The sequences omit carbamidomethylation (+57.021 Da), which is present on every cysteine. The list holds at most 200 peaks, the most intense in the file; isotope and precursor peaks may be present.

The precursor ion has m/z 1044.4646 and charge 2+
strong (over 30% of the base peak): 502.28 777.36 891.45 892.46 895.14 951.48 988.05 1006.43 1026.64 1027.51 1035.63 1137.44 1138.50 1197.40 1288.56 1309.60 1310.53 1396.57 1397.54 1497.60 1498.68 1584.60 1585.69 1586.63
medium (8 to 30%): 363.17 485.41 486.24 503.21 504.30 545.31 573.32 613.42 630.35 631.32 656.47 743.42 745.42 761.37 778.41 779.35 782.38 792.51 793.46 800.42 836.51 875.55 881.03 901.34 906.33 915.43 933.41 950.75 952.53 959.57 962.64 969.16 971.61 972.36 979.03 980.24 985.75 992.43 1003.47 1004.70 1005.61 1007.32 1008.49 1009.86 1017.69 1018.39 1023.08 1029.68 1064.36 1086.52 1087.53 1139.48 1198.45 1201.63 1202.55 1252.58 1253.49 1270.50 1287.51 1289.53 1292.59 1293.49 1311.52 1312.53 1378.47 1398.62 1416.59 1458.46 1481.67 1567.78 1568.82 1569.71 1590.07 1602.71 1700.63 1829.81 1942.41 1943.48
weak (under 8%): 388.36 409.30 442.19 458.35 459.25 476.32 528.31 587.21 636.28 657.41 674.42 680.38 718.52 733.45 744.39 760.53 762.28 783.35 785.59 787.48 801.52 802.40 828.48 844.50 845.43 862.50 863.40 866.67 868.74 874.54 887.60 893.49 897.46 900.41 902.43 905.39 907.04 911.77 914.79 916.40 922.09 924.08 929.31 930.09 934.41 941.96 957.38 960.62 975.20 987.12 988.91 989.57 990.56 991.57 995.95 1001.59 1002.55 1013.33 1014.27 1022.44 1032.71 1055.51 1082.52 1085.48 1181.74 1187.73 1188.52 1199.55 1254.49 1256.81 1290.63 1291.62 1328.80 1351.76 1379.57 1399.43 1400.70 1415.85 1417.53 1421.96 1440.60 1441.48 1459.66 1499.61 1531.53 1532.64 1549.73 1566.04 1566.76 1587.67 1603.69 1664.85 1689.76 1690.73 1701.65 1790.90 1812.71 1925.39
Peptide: IGEGFSTSGDMDNFQNQLK
Conf.: 0.90
Modified residues: none; Chemical formula: C88H134N24O33S; Theoretical neutral mass: 2086.9266 Da; Error: -5.7 ppm; Intensity explained: 42%; Backbone bonds with an ion: 15 of 18; Observed mass: 2086.915 Da
Fragment annotation:
- y3, 388.36
- y4, 502.28
- y4 iso1, 503.21
- b6-H2O, 573.32
- y5, 630.35
- y5 iso1, 631.32
- b8-H2O, 761.37
- b8-H2O iso1, 762.28
- y6, 777.36
- y6 iso1, 778.41
- b8, 779.35
- y7, 891.45
- y7 iso1, 892.46
- y16²⁺, 895.14
- b10-H2O, 933.41
- b10-H2O iso1, 934.41
- b10, 951.48
- b10 iso1, 952.53
- y17²⁺, 959.57
- y18²⁺, 988.05
- y8, 1006.43
- y8 iso1, 1007.32
- precursor-H2O²⁺, 1035.63
- b11-H2O, 1064.36
- b11, 1082.52
- y9, 1137.44
- b12, 1197.40
- b12 iso1, 1198.45
- y10, 1252.58
- y11-H2O, 1291.62
- y11, 1309.60
- y11 iso1, 1310.53
- y12, 1396.57
- y12 iso1, 1397.54
- b14-H2O, 1440.60
- b14, 1458.46
- b14 iso1, 1459.66
- y13, 1497.60
- y13 iso1, 1498.68
- y14, 1584.60
- y14 iso1, 1585.69
- b16, 1700.63
- b16 iso1, 1701.65

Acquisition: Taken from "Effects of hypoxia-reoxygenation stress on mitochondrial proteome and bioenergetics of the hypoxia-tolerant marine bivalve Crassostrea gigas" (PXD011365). Sample from Magallana gigas. Enzyme used for proteolysis: trypsin. Frag. method: CID. The fragment scans are low resolution (about ±0.5 m/z).